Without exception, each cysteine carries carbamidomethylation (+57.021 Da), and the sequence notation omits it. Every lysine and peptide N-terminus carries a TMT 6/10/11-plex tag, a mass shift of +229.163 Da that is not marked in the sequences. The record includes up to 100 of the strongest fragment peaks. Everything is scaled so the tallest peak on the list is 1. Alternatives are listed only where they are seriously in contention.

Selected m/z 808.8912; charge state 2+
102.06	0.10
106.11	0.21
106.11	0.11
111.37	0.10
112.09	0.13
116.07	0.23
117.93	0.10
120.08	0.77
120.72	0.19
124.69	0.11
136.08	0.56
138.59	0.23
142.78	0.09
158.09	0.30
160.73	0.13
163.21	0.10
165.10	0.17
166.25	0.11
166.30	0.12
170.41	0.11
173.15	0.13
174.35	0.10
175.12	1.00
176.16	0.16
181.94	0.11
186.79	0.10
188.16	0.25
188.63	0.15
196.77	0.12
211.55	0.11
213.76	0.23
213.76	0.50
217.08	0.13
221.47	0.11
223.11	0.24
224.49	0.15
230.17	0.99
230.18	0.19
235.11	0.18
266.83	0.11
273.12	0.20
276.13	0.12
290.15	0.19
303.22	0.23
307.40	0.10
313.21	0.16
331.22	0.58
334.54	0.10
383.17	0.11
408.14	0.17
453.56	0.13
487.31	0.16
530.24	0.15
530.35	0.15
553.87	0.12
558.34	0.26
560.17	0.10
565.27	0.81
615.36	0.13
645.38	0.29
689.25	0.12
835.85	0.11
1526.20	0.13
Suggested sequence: TVGASYEDFQDR
P(correct): 0.99
Not ruled out: n/a
Modified residues: only the fixed ones
Monoisotopic mass: 1615.7681 Da
Matched intensity: 50%
Protein's organism: Drosophila melanogaster
Peak assignments: 102.06 immonium E; 112.09 immonium R-NH3; 120.08 immonium F; 136.08 immonium Y; 158.09 y1-NH3+; 175.12 y1+; 230.17 whole tag; 273.12 y2-NH3+; 290.15 y2+; 303.22 a1+; 331.22 b1+; 408.14 int. YED; 487.31 b3+; 530.35 a4+; 558.34 b4+; 565.27 y4+; 645.38 b5+

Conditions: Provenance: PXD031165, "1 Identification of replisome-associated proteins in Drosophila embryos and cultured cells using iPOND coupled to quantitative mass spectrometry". Species: Drosophila melanogaster. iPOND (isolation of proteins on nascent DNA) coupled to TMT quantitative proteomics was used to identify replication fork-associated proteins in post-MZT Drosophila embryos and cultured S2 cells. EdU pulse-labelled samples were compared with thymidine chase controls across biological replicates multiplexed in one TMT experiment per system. Conditions of this sample: material: whole embryos; time: 3-5 h after egg laying (post-MZT); extract: iPOND streptavidin pull-down of EdU-labelled nascent chromatin; multiplexed conditions: EdU pulse and thymidine chase replicates. Digestion enzyme: trypsin. Method used for fragmentation: HCD.